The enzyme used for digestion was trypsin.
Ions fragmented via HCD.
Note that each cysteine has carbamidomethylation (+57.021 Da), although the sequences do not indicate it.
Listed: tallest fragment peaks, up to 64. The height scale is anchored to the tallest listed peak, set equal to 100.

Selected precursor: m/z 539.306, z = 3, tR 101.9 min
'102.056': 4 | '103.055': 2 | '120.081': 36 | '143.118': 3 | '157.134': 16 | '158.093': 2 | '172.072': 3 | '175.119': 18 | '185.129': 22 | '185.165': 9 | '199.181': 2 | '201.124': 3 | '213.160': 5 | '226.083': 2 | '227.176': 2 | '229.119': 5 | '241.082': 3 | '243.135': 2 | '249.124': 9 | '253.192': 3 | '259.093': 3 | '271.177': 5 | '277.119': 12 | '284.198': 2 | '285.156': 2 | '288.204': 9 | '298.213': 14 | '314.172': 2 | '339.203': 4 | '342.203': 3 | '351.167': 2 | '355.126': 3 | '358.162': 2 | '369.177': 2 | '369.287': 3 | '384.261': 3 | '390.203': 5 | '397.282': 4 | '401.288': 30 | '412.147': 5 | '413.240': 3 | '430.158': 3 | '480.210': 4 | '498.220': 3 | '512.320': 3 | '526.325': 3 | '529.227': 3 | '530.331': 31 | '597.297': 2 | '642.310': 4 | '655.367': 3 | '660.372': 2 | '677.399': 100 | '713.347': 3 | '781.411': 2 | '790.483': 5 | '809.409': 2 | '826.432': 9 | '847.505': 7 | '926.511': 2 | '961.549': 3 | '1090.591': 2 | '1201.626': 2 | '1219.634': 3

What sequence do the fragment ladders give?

The precursor ion (m/z 539.306, charge 3+) has a neutral mass of 1614.896 Da.

The y ions, taken from the C-terminus, build up from water plus a proton (19.018):
y1 175.119: +156.101 = R
y2 288.204: +113.085 = L/I
y3 401.288: +113.084 = L/I
y4 530.331: +129.043 = E
y5 677.399: +147.068 = F
y6 790.483: +113.084 = L/I
y7 847.505: +57.022 = G
y8 961.549: +114.044 = N
y9 1090.591: +129.042 = E
y10 1219.634: +129.043 = E
Spacing between the final y ion and MH+: 396.27 = a stretch that the mass alone does not identify

b series, N-terminal residue first, counted from a proton (1.007):
b2 185.129: +184.122 = a gap consistent with A + L/I
b3 298.213: +113.084 = L/I
b4 397.282: +99.069 = V
b5 526.325: +129.043 = E
b6 655.367: +129.042 = E
b8 826.432: +171.065 = a gap consistent with G + N

Sequence with mass gaps: [184.122]LVEENGLFELLR. Read L as L or I.

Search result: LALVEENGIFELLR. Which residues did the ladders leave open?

- LA: calculated 184.121, observed 184.122
Its calculated mass is 1614.898 Da, and the precursor gives 1614.896.

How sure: near certain
Assignments: 102.056 immonium E, 120.081 immonium F, 157.134 a2, 158.093 y1-NH3, 172.072 internal-NG, 175.119 y1, 185.129 b2, 185.165 internal-LV-CO, 199.181 internal-LL-CO, 201.124 internal-VE-CO, 213.160 internal-LV, 227.176 internal-LL, 229.119 internal-VE, 241.082 internal-EE-H2O, 243.135 internal-EL, 249.124 internal-FE-CO, 259.093 internal-EE, 271.177 y2-NH3, 277.119 internal-FE, 284.198 internal-ALV, 285.156 internal-NGI, 288.204 y2, 298.213 b3, 339.203 y5²⁺, 342.203 internal-LVE, 358.162 internal-VEE, 369.287 a4, 384.261 y3-NH3, 390.203 internal-IFE, 397.282 b4, 401.288 y3, 413.240 internal-ALVE, 430.158 internal-EENG, 512.320 y4-H2O, 526.325 b5, 530.331 y4, 655.367 b6, 660.372 y5-NH3, 677.399 y5, 790.483 y6, 809.409 b8-NH3, 826.432 b8, 847.505 y7, 961.549 y8, 1090.591 y9, 1201.626 y10-H2O, 1219.634 y10